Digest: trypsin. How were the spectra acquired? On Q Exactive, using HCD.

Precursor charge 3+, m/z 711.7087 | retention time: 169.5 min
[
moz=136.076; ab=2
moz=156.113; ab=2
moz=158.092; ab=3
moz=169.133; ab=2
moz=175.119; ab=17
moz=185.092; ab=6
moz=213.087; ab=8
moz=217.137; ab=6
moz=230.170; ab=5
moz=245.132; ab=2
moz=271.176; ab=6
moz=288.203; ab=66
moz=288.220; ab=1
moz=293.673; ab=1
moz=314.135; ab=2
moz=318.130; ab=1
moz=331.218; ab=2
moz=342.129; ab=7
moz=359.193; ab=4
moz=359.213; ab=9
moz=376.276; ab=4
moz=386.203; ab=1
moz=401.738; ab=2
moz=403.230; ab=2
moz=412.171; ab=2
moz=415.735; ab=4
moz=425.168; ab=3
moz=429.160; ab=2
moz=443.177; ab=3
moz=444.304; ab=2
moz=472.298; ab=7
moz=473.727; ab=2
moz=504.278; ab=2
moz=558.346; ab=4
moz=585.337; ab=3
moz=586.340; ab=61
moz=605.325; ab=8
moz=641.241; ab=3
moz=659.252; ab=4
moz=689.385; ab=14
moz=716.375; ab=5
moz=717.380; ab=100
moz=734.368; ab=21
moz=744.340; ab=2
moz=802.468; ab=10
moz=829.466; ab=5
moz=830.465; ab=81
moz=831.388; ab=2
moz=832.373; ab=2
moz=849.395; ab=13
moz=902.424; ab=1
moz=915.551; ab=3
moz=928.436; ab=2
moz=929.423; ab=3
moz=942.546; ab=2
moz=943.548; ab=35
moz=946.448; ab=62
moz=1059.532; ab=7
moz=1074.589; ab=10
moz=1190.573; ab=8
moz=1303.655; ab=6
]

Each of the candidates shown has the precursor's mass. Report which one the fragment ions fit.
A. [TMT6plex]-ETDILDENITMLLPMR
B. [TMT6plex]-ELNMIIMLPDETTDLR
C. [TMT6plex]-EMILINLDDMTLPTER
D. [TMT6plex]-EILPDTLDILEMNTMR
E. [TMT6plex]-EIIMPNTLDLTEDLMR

B fits best.

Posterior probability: 99%
Peak identities: b4 = 717.380; b5 = 830.465; y2 = 288.203; y8 = 946.448; b3 = 586.340; b6 = 943.548; y6 = 734.368; y1 = 175.119; a4 = 689.385; y7 = 849.395; b7 = 1074.589; a5 = 802.468; b1 = 359.213; internal PD = 213.087; y10 = 1190.573; y5 = 605.325; b2 = 472.298; y9 = 1059.532; internal PDE = 342.129; internal MI-CO = 217.137; y2-NH3 = 271.176; y11 = 1303.655; internal PD-CO = 185.092; whole tag = 230.170; internal PDETTD = 659.252; a3 = 558.346; a6 = 915.551; internal PDET = 443.177; y8-NH3 = 929.423; y1-NH3 = 158.092; y8++ = 473.727; y4 = 504.278; y7-NH3 = 832.373; y3 = 403.230; internal MI = 245.132; a1 = 331.218; y8-H2O = 928.436; a2 = 444.304; y7-H2O = 831.388; y3-NH3 = 386.203; internal TTD = 318.130